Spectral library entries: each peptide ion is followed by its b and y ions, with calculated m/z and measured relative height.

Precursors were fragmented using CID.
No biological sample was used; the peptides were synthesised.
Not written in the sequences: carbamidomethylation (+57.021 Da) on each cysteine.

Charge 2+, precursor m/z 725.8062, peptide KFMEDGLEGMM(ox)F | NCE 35
276.171 [5] (b2)
313.122 [40] (y2)
407.211 [8] (b3)
411.197 [3] (b7++)
444.162 [6] (y3)
501.184 [31] (y4)
504.229 [5] (b9++)
536.254 [18] (b4)
630.226 [52] (y5)
643.267 [66] (b11++)
651.281 [72] (b5)
708.302 [100] (b6)
743.310 [5] (y6)
800.332 [19] (y7)
821.386 [53] (b7)
915.359 [18] (y8)
950.429 [75] (b8)
1007.450 [12] (b9)
1044.401 [15] (y9)
1138.491 [66] (b10)
1175.442 [8] (y10)
1285.526 [8] (b11)
1322.510 [2] (y11)

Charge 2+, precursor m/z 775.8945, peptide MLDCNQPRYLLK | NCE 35
245.132 [3] (b2)
260.197 [10] (y2)
360.159 [7] (b3)
373.281 [5] (y3)
395.253 [1] (y6++)
459.282 [2] (y7++)
508.226 [6] (b8++)
516.303 [5] (y8++)
520.189 [11] (b4)
536.344 [10] (y4)
589.758 [20] (b9++)
596.319 [100] (y9++)
634.232 [7] (b5)
646.300 [20] (b10++)
653.832 [64] (y10++)
692.445 [7] (y5)
702.842 [21] (b11++)
710.374 [15] (y11++)
762.291 [17] (b6)
789.498 [81] (y6)
859.344 [3] (b7)
917.557 [15] (y7)
1015.445 [12] (b8)
1031.600 [15] (y8)
1178.508 [10] (b9)
1191.630 [6] (y9)
1291.592 [35] (b10)
1306.657 [14] (y10)
1404.676 [44] (b11)
1419.741 [1] (y11)

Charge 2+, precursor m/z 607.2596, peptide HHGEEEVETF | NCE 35
267.134 [19] (y2)
275.125 [3] (b2)
295.620 [1] (b5++)
332.147 [1] (b3)
360.141 [2] (b6++)
396.177 [6] (y3)
409.675 [7] (b7++)
461.189 [1] (b4)
474.196 [20] (b8++)
495.245 [2] (y4)
524.720 [100] (b9++)
624.288 [1] (y5)
719.274 [9] (b6)
753.330 [1] (y6)
818.343 [24] (b7)
882.373 [1] (y7)
939.394 [1] (y8)
947.385 [41] (b8)
1048.433 [4] (b9)
1076.453 [1] (y9)

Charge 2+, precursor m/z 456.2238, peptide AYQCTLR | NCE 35
175.119 [8] (y1)
235.108 [29] (b2)
275.144 [1] (y4++)
288.203 [7] (y2)
339.174 [72] (y5++)
363.166 [16] (b3)
389.251 [11] (y3)
420.705 [18] (y6++)
523.197 [4] (b4)
549.281 [57] (y4)
624.245 [2] (b5)
677.340 [100] (y5)
737.329 [5] (b6)
840.403 [1] (y6)

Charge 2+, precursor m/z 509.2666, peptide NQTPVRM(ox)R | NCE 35
175.119 [36] (y1)
243.109 [100] (b2)
289.166 [5] (y4++)
322.154 [17] (y2)
337.692 [8] (y5++)
344.156 [33] (b3)
348.693 [23] (b6++)
388.216 [37] (y6++)
422.211 [21] (b7++)
540.278 [3] (b5)
577.324 [19] (y4)
674.377 [25] (y5)
696.379 [21] (b6)
775.424 [71] (y6)
843.414 [28] (b7)
903.483 [5] (y7)

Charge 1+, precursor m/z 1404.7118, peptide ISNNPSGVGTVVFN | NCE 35
735.404 [20] (y7)
769.384 [63] (b8)
792.425 [20] (y8)
826.405 [4] (b9)
976.510 [100] (y10)
1026.521 [65] (b11)
1090.553 [71] (y11)
1125.590 [91] (b12)
1204.596 [12] (y12)
1272.658 [92] (b13)

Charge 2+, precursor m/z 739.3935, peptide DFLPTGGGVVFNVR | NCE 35
263.103 [5] (b2)
274.187 [1] (y2)
376.187 [5] (b3)
388.230 [2] (y3)
424.243 [1] (y8++)
473.239 [1] (b4)
503.277 [4] (y10++)
535.299 [7] (y4)
551.804 [100] (y11++)
574.287 [1] (b5)
608.346 [15] (y12++)
631.309 [3] (b6)
634.367 [7] (y5)
681.880 [1] (y13++)
688.330 [8] (b7)
733.436 [1] (y6)
745.352 [1] (b8)
790.457 [3] (y7)
844.420 [4] (b9)
847.478 [3] (y8)
904.500 [4] (y9)
943.488 [5] (b10)
1005.548 [2] (y10)
1090.557 [2] (b11)
1102.600 [29] (y11)
1204.600 [1] (b12)
1215.684 [1] (y12)
1303.668 [1] (b13)

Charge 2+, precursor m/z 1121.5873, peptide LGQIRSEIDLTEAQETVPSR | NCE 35
359.204 [5] (y3)
412.255 [1] (b4)
458.272 [1] (y4)
559.278 [6] (y10++)
559.320 [6] (y5)
563.317 [1] (b10++)
568.357 [6] (b5)
615.820 [1] (y11++)
655.389 [2] (b6)
673.333 [3] (y12++)
678.362 [2] (b12++)
688.362 [2] (y6)
713.880 [2] (b13++)
777.910 [5] (b14++)
784.431 [13] (b7)
794.397 [2] (y14++)
816.421 [5] (y7)
842.431 [1] (b15++)
887.458 [26] (y8)
897.515 [8] (b8)
942.489 [2] (b17++)
972.505 [5] (y17++)
991.015 [2] (b18++)
1012.542 [100] (b9)
1016.501 [9] (y9)
1034.531 [2] (b19++)
1036.535 [7] (y18++)
1065.045 [5] (y19++)
1125.626 [2] (b10)
1226.674 [1] (b11)
1230.632 [91] (y11)
1345.659 [11] (y12)
1355.717 [25] (b12)
1426.754 [2] (b13)
1458.743 [12] (y13)
1554.812 [1] (b14)
1587.786 [1] (y14)
1674.818 [10] (y15)
1683.855 [14] (b15)
1784.902 [1] (b16)
1830.919 [1] (y16)
1883.971 [4] (b17)

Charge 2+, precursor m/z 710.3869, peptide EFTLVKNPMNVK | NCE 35
246.181 [3] (y2)
277.118 [2] (b2)
351.684 [1] (y6++)
360.224 [19] (y3)
378.166 [7] (b3)
415.731 [1] (y7++)
465.258 [2] (b8++)
465.265 [2] (y8++)
491.250 [9] (b4)
491.265 [9] (y4)
521.807 [8] (y9++)
530.778 [1] (b9++)
572.331 [27] (y10++)
587.800 [3] (b10++)
588.317 [55] (y5)
590.318 [16] (b5)
645.866 [10] (y11++)
702.360 [100] (y6)
718.413 [1] (b6)
830.455 [60] (y7)
832.456 [15] (b7)
929.509 [29] (b8)
929.524 [29] (y8)
1042.608 [8] (y9)
1060.550 [4] (b9)
1143.655 [5] (y10)
1174.593 [4] (b10)
1273.661 [5] (b11)
1290.724 [1] (y11)

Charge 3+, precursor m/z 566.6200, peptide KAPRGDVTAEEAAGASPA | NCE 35
187.108 [17] (y2)
200.139 [1] (b2)
227.150 [1] (b4++)
274.140 [6] (y3)
297.192 [1] (b3)
313.174 [1] (b6++)
345.177 [1] (y4)
362.709 [1] (b7++)
402.198 [1] (y5)
413.233 [1] (b8++)
448.751 [1] (b9++)
453.293 [1] (b4)
473.235 [2] (y6)
510.315 [1] (b5)
513.272 [3] (b10++)
544.273 [1] (y7)
577.794 [1] (b11++)
613.312 [5] (b12++)
625.342 [1] (b6)
648.831 [4] (b13++)
673.315 [1] (y8)
677.341 [2] (b14++)
701.334 [1] (y15++)
712.860 [23] (b15++)
724.410 [1] (b7)
749.860 [1] (y16++)
756.376 [100] (b16++)
785.379 [3] (y17++)
802.358 [1] (y9)
804.902 [1] (b17++)
825.458 [1] (b8)
873.395 [1] (y10)
896.495 [1] (b9)
974.443 [1] (y11)
1025.537 [1] (b10)
1073.511 [1] (y12)
1154.580 [1] (b11)
1188.538 [1] (y13)
1225.617 [1] (b12)
1245.559 [1] (y14)
1296.654 [1] (b13)

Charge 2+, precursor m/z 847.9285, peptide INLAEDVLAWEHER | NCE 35
228.134 [1] (b2)
304.162 [5] (y2)
341.218 [7] (b3)
412.255 [4] (b4)
441.220 [23] (y3)
520.270 [2] (y8++)
541.298 [3] (b5)
570.263 [46] (y4)
577.783 [1] (y9++)
642.304 [10] (y10++)
656.325 [8] (b6)
677.823 [14] (y11++)
696.351 [1] (b12++)
734.365 [25] (y12++)
755.393 [17] (b7)
756.342 [93] (y5)
791.386 [19] (y13++)
827.379 [100] (y6)
868.477 [7] (b8)
939.515 [12] (b9)
940.464 [93] (y7)
1039.532 [35] (y8)
1125.594 [9] (b10)
1154.559 [39] (y9)
1254.636 [5] (b11)
1283.601 [35] (y10)
1354.639 [23] (y11)
1391.695 [7] (b12)
1467.723 [7] (y12)
1520.738 [7] (b13)
1581.766 [1] (y13)

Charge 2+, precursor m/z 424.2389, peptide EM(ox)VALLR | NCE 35
175.119 [17] (y1)
277.085 [4] (b2)
286.200 [2] (y5++)
288.203 [100] (y2)
376.154 [3] (b3)
401.287 [54] (y3)
447.191 [1] (b4)
472.324 [45] (y4)
560.275 [1] (b5)
571.393 [31] (y5)
673.359 [1] (b6)
718.428 [1] (y6)

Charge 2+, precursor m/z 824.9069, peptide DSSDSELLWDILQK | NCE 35
275.171 [4] (y2)
290.098 [1] (b3)
388.255 [17] (y3)
405.125 [1] (b4)
458.269 [1] (y7++)
492.157 [2] (b5)
501.340 [15] (y4)
616.366 [64] (y5)
621.200 [7] (b6)
622.848 [1] (y10++)
680.361 [1] (y11++)
723.877 [5] (y12++)
734.284 [24] (b7)
767.393 [1] (y13++)
802.446 [100] (y6)
847.368 [42] (b8)
915.530 [52] (y7)
1028.614 [29] (y8)
1033.447 [41] (b9)
1148.474 [12] (b10)
1157.656 [8] (y9)
1244.688 [9] (y10)
1261.558 [24] (b11)
1359.715 [3] (y11)
1374.642 [18] (b12)
1446.747 [1] (y12)
1502.701 [18] (b13)